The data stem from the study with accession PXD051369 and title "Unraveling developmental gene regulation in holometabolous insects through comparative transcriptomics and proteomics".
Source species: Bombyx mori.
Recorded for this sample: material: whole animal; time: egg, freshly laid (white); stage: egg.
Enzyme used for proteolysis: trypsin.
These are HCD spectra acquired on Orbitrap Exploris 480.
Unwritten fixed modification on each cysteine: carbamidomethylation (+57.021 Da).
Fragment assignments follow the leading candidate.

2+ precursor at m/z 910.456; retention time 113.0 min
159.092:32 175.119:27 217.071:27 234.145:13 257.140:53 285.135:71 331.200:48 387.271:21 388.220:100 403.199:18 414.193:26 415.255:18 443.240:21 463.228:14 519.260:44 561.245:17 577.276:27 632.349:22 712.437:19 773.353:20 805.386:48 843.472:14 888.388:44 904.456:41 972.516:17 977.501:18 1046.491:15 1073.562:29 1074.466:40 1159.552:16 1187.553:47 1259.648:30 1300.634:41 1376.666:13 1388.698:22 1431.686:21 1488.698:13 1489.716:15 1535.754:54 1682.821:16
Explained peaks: y1 at 175.12, y3 at 387.27, y6 at 712.44, y7 at 843.47, y8 at 972.52, y9 at 1073.56, y10 at 1259.65, y11 at 1388.70, y12 at 1535.75, y13 at 1682.82, b2 at 285.14, b4 at 561.25, b3-H2O at 414.19, a2 at 257.14, immonium W at 159.09
Candidate peptides:
  HFFEWTEMPLDVLR - good
Mods: none; Monoisotopic mass: 1818.8763 Da; Share of listed intensity explained: 38%; Bonds covered: 10 of 13; Species: Bombyx mori; Neutral mass: 1818.897 Da